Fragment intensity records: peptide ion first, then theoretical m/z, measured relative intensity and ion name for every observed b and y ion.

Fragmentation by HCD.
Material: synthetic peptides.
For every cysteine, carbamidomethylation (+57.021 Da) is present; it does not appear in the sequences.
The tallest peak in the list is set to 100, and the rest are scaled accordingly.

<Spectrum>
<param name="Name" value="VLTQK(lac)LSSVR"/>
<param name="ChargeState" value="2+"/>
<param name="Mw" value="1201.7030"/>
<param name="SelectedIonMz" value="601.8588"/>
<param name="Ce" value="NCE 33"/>
<msms>
<Peak mz="175.119" intensity="38" assignment="y1+"/>
<Peak mz="213.160" intensity="31" assignment="b2+"/>
<Peak mz="274.187" intensity="4" assignment="y2+"/>
<Peak mz="314.207" intensity="8" assignment="b3+"/>
<Peak mz="361.219" intensity="11" assignment="y3+"/>
<Peak mz="381.229" intensity="3" assignment="y6++"/>
<Peak mz="445.259" intensity="4" assignment="y7++"/>
<Peak mz="448.251" intensity="41" assignment="y4+"/>
<Peak mz="495.783" intensity="9" assignment="y8++"/>
<Peak mz="561.336" intensity="51" assignment="y5+"/>
<Peak mz="642.382" intensity="2" assignment="b5+"/>
<Peak mz="761.452" intensity="59" assignment="y6+"/>
<Peak mz="889.510" intensity="36" assignment="y7+"/>
<Peak mz="990.558" intensity="100" assignment="y8+"/>
<Peak mz="1103.642" intensity="8" assignment="y9+"/>
</msms>
</Spectrum>

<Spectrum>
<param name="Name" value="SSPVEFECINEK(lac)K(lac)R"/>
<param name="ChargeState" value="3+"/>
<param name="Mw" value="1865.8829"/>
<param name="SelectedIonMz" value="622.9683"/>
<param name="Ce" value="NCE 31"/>
<msms>
<Peak mz="175.071" intensity="28" assignment="b2+"/>
<Peak mz="175.119" intensity="100" assignment="y1+"/>
<Peak mz="288.179" intensity="10" assignment="y3++"/>
<Peak mz="352.701" intensity="1" assignment="y4++"/>
<Peak mz="371.193" intensity="7" assignment="b4+"/>
<Peak mz="375.235" intensity="40" assignment="y2+"/>
<Peak mz="409.722" intensity="3" assignment="y5++"/>
<Peak mz="466.264" intensity="8" assignment="y6++"/>
<Peak mz="500.235" intensity="11" assignment="b5+"/>
<Peak mz="575.351" intensity="83" assignment="y3+"/>
<Peak mz="647.304" intensity="3" assignment="b6+"/>
<Peak mz="704.394" intensity="49" assignment="y4+"/>
<Peak mz="748.856" intensity="1" assignment="y10++"/>
<Peak mz="776.346" intensity="7" assignment="b7+"/>
<Peak mz="818.437" intensity="74" assignment="y5+"/>
<Peak mz="846.893" intensity="2" assignment="b13++"/>
<Peak mz="931.521" intensity="14" assignment="y6+"/>
</msms>
</Spectrum>

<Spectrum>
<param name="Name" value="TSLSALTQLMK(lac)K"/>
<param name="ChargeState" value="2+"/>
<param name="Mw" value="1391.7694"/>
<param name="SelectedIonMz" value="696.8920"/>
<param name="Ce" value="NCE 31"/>
<msms>
<Peak mz="147.113" intensity="84" assignment="y1+"/>
<Peak mz="189.087" intensity="83" assignment="b2+"/>
<Peak mz="302.171" intensity="21" assignment="b3+"/>
<Peak mz="347.229" intensity="78" assignment="y2+"/>
<Peak mz="389.203" intensity="34" assignment="b4+"/>
<Peak mz="410.733" intensity="2" assignment="y6++"/>
<Peak mz="460.240" intensity="32" assignment="b5+"/>
<Peak mz="467.276" intensity="3" assignment="y7++"/>
<Peak mz="478.269" intensity="49" assignment="y3+"/>
<Peak mz="573.324" intensity="10" assignment="b6+"/>
<Peak mz="591.353" intensity="53" assignment="y4+"/>
<Peak mz="646.368" intensity="20" assignment="y11++"/>
<Peak mz="674.372" intensity="2" assignment="b7+"/>
<Peak mz="719.412" intensity="40" assignment="y5+"/>
<Peak mz="820.460" intensity="69" assignment="y6+"/>
<Peak mz="915.515" intensity="3" assignment="b9+"/>
<Peak mz="933.544" intensity="61" assignment="y7+"/>
<Peak mz="1004.581" intensity="82" assignment="y8+"/>
<Peak mz="1046.555" intensity="4" assignment="b10+"/>
<Peak mz="1091.613" intensity="100" assignment="y9+"/>
<Peak mz="1204.697" intensity="14" assignment="y10+"/>
<Peak mz="1291.729" intensity="6" assignment="y11+"/>
</msms>
</Spectrum>

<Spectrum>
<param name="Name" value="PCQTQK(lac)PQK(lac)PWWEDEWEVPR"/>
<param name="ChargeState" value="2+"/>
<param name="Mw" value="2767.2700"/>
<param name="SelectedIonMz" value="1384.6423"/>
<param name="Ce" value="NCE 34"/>
<msms>
<Peak mz="175.119" intensity="32" assignment="y1+"/>
<Peak mz="272.172" intensity="47" assignment="y2+"/>
<Peak mz="371.240" intensity="14" assignment="y3+"/>
<Peak mz="500.283" intensity="12" assignment="y4+"/>
<Peak mz="686.362" intensity="18" assignment="y5+"/>
<Peak mz="930.432" intensity="19" assignment="y7+"/>
<Peak mz="1059.474" intensity="15" assignment="y8+"/>
<Peak mz="1245.553" intensity="13" assignment="y9+"/>
<Peak mz="1528.686" intensity="100" assignment="y11+"/>
<Peak mz="1953.913" intensity="51" assignment="y14+"/>
</msms>
</Spectrum>

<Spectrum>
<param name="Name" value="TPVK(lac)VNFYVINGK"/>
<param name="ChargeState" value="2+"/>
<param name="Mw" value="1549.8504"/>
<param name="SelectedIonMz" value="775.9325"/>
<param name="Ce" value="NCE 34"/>
<msms>
<Peak mz="147.113" intensity="47" assignment="y1+"/>
<Peak mz="199.108" intensity="57" assignment="b2+"/>
<Peak mz="204.134" intensity="84" assignment="y2+"/>
<Peak mz="298.176" intensity="71" assignment="b3+"/>
<Peak mz="318.177" intensity="100" assignment="y3+"/>
<Peak mz="429.740" intensity="6" assignment="b7++"/>
<Peak mz="431.261" intensity="93" assignment="y4+"/>
<Peak mz="498.292" intensity="79" assignment="b4+"/>
<Peak mz="530.330" intensity="33" assignment="y5+"/>
<Peak mz="597.361" intensity="33" assignment="b5+"/>
<Peak mz="693.393" intensity="35" assignment="y6+"/>
<Peak mz="711.404" intensity="16" assignment="b6+"/>
<Peak mz="725.409" intensity="22" assignment="y12++"/>
<Peak mz="840.461" intensity="29" assignment="y7+"/>
<Peak mz="858.472" intensity="31" assignment="b7+"/>
<Peak mz="954.504" intensity="77" assignment="y8+"/>
<Peak mz="1021.535" intensity="22" assignment="b8+"/>
<Peak mz="1053.573" intensity="81" assignment="y9+"/>
<Peak mz="1120.604" intensity="15" assignment="b9+"/>
<Peak mz="1253.689" intensity="58" assignment="y10+"/>
<Peak mz="1352.757" intensity="16" assignment="y11+"/>
</msms>
</Spectrum>

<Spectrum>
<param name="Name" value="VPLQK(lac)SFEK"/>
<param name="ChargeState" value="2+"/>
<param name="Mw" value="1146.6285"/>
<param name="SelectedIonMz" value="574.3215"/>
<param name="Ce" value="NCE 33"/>
<msms>
<Peak mz="147.113" intensity="28" assignment="y1+"/>
<Peak mz="197.128" intensity="21" assignment="b2+"/>
<Peak mz="276.155" intensity="6" assignment="y2+"/>
<Peak mz="310.213" intensity="2" assignment="b3+"/>
<Peak mz="419.719" intensity="3" assignment="y6++"/>
<Peak mz="423.224" intensity="5" assignment="y3+"/>
<Peak mz="438.271" intensity="3" assignment="b4+"/>
<Peak mz="476.261" intensity="100" assignment="y7++"/>
<Peak mz="510.256" intensity="15" assignment="y4+"/>
<Peak mz="524.787" intensity="93" assignment="y8++"/>
<Peak mz="710.372" intensity="25" assignment="y5+"/>
<Peak mz="838.430" intensity="40" assignment="y6+"/>
<Peak mz="951.515" intensity="50" assignment="y7+"/>
<Peak mz="1048.567" intensity="27" assignment="y8+"/>
</msms>
</Spectrum>

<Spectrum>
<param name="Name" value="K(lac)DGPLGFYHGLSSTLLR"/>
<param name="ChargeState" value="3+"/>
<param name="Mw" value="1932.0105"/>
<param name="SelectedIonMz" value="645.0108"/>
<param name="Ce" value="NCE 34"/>
<msms>
<Peak mz="175.119" intensity="100" assignment="y1+"/>
<Peak mz="288.203" intensity="14" assignment="y2+"/>
<Peak mz="316.150" intensity="28" assignment="b2+"/>
<Peak mz="373.172" intensity="17" assignment="b3+"/>
<Peak mz="492.285" intensity="15" assignment="y9++"/>
<Peak mz="647.351" intensity="16" assignment="y11++"/>
<Peak mz="675.862" intensity="30" assignment="y12++"/>
<Peak mz="676.399" intensity="15" assignment="y6+"/>
<Peak mz="780.930" intensity="16" assignment="y14++"/>
<Peak mz="809.441" intensity="61" assignment="y15++"/>
<Peak mz="846.504" intensity="71" assignment="y8+"/>
<Peak mz="866.954" intensity="19" assignment="y16++"/>
<Peak mz="983.563" intensity="39" assignment="y9+"/>
<Peak mz="1146.627" intensity="14" assignment="y10+"/>
</msms>
</Spectrum>